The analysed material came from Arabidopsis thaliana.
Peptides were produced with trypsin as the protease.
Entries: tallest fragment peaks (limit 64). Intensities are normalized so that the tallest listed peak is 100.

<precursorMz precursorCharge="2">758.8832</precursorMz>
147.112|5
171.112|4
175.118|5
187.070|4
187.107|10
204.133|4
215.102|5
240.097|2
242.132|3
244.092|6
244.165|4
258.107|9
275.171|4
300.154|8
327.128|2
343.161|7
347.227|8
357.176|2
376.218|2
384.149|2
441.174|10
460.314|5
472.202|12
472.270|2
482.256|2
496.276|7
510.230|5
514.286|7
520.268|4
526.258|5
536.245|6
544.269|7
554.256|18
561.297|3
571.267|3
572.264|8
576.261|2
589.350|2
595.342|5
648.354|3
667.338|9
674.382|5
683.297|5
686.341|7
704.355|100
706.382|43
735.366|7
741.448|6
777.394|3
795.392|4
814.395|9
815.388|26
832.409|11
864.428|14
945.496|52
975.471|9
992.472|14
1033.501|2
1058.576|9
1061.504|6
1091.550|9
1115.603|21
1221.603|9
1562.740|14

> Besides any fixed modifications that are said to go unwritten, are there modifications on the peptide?
No.

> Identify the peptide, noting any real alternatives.
GGEGTGILQPSGSTAGK (0.99)

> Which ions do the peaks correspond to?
[(147.112, "y1"), (204.133, "y2"), (275.171, "y3"), (376.218, "y4"), (520.268, "y6"), (704.355, "y8"), (832.409, "y9"), (945.496, "y10"), (1058.576, "y11"), (1115.603, "y12"), (244.092, "b3"), (572.264, "b7"), (187.107, "y2-NH3"), (686.341, "y8-H2O"), (814.395, "y9-H2O"), (815.388, "y9-NH3"), (384.149, "b5-H2O"), (441.174, "b6-H2O"), (554.256, "b7-H2O"), (667.338, "b8-H2O"), (795.392, "b9-H2O"), (544.269, "a7"), (171.112, "GI internal"), (187.070, "GE internal")]

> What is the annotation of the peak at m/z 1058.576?
At m/z 1058.576: y11, corresponding to the last 11 residues (ILQPSGSTAGK), charge 1+.

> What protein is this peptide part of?
Protein MODIFIER OF SNC1 1 (MOS1, Q9SB63), residues 1049 to 1065 (shared; other genes: 4).